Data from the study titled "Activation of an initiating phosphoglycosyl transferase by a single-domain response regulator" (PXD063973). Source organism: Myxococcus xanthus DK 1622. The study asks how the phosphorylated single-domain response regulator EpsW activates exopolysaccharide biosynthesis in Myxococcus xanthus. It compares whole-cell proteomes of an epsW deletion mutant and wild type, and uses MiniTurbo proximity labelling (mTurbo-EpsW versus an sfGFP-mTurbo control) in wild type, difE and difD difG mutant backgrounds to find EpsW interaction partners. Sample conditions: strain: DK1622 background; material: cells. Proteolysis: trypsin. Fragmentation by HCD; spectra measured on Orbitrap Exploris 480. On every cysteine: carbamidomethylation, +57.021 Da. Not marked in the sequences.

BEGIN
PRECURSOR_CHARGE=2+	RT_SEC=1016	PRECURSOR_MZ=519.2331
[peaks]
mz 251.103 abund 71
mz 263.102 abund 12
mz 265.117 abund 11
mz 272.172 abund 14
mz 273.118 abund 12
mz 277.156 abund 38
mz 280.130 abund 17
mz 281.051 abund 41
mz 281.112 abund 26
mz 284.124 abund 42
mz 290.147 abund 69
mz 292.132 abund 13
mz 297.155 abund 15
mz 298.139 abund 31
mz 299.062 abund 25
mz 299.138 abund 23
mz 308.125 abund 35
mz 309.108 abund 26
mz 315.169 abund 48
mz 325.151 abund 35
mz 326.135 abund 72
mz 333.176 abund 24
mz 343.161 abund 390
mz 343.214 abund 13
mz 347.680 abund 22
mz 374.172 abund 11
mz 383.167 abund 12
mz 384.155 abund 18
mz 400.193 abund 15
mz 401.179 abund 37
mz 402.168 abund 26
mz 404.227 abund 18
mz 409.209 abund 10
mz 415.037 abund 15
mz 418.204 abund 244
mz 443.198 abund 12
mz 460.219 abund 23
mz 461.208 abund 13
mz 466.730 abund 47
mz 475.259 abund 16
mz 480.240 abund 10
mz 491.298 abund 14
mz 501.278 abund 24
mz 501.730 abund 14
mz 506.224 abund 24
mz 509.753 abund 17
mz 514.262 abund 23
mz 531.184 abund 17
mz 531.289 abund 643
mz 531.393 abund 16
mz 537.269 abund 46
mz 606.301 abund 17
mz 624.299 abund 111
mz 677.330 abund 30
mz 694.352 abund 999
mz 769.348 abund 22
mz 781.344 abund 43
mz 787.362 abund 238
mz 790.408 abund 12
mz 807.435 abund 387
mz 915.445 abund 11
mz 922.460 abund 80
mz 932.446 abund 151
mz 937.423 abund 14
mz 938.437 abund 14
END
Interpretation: SYYSGFEGK - 90%
Formula: C48H64N10O16 | Theoretical neutral mass: 1036.4502 Da | Mass error: +1.4 ppm | Intensity explained: 12% | Bond coverage: 4 of 8 | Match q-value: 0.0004 | Protein's organism: Myxococcus xanthus | Measured neutral mass: 1036.452 Da | Order not shown by the fragments: S1-Y2, G5-F6, E7-K9
Fragment assignments: 251.103 is b(2); 315.169 is y(3)-H2O; 333.176 is y(3); 537.269 is y(5); 624.299 is y(6); 769.348 is y(7)-H2O; 787.362 is y(7)